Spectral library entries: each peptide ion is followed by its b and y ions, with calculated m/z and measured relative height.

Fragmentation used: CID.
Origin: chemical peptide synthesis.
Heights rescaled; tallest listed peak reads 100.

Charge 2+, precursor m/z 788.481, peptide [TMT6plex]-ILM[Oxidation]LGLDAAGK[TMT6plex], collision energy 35
1. 343.254;38 "b(1)"
2. 376.276;18 "y(1)"
3. 402.245;2 "y(6)++"
4. 433.297;25 "y(2)"
5. 456.338;25 "b(2)"
6. 504.334;17 "y(3)"
7. 560.815;4 "y(9)++"
8. 575.371;100 "y(4)"
9. 603.374;16 "b(3)"
10. 617.357;2 "y(10)++"
11. 690.398;30 "y(5)"
12. 716.458;19 "b(4)"
13. 773.479;44 "b(5)"
14. 803.482;9 "y(6)"
15. 860.504;47 "y(7)"
16. 886.563;12 "b(6)"
17. 973.588;21 "y(8)"
18. 1001.590;49 "b(7)"
19. 1072.627;9 "b(8)"
20. 1120.623;10 "y(9)"
21. 1143.665;8 "b(9)"
22. 1200.686;5 "b(10)"
23. 1233.707;17 "y(10)"

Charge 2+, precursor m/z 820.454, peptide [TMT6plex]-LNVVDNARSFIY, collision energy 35
1. 343.254;12 "b(1)"
2. 457.297;19 "b(2)"
3. 529.266;2 "y(4)"
4. 542.775;3 "y(9)++"
5. 556.366;44 "b(3)"
6. 599.841;9 "b(9)++"
7. 655.434;21 "b(4)"
8. 673.375;56 "b(10)++"
9. 685.367;3 "y(5)"
10. 729.917;47 "b(11)++"
11. 756.404;5 "y(6)"
12. 770.461;95 "b(5)"
13. 870.447;100 "y(7)"
14. 884.504;9 "b(6)"
15. 955.541;7 "b(7)"
16. 985.474;15 "y(8)"
17. 1084.542;22 "y(9)"
18. 1183.611;10 "y(10)"
19. 1297.654;26 "y(11)"
20. 1345.743;2 "b(10)"

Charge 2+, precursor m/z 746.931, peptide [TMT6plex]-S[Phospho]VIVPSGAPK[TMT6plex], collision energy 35
1. 376.276;3 "y(1)"
2. 397.169;6 "b(1)"
3. 473.328;27 "y(2)"
4. 544.366;2 "y(3)"
5. 601.387;6 "y(4)"
6. 609.321;17 "b(3)"
7. 688.419;10 "y(5)"
8. 708.389;69 "b(4)"
9. 785.472;100 "y(6)"
10. 884.540;19 "y(7)"
11. 997.624;12 "y(8)"
12. 1020.533;7 "b(8)"
13. 1096.693;8 "y(9)"